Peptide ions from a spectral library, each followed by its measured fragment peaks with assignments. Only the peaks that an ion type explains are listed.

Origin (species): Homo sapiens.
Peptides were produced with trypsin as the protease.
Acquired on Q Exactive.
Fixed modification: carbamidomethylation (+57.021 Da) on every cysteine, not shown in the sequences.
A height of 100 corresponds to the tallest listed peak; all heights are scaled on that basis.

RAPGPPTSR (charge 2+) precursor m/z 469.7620
157.108 <14> y1-H2O
158.092 <15> y1-NH3
175.119 <100> y1
228.145 <14> b2
356.191 <14> y7²⁺
382.220 <16> b4
460.761 <15> p-H2O²⁺
711.380 <66> y7
764.397 <14> b8
782.416 <35> y8
Match confidence: 0.99

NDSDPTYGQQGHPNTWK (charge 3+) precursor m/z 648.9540
147.112 <4> y1
171.112 <4> internal-PT-CO
181.096 <3> internal-PT-H2O
199.107 <5> internal-PT
202.082 <10> a2
212.102 <3> internal-PN
213.050 <5> b2-NH3
230.077 <22> b2
300.081 <7> b3-NH3
333.191 <5> y2
414.125 <3> b4-H2O
432.136 <6> b4
645.334 <42> y5
782.389 <8> y6
839.416 <13> y7
967.472 <9> y8
1152.552 <36> y10
1315.614 <21> y11
1416.663 <14> y12
1496.697 <13> y13-NH3
1513.717 <100> y13
1628.751 <6> y14
1715.763 <8> y15
Match confidence: 0.99

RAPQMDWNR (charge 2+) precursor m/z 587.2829
157.108 <1> y1-H2O
159.091 <1> Imm-W
175.119 <5> y1
453.259 <1> b4
475.240 <10> y3
682.298 <2> b6-NH3
699.322 <15> b6
946.414 <4> y7
999.435 <3> b8
1017.457 <4> y8
1173.554 <100> p
Match confidence: 0.99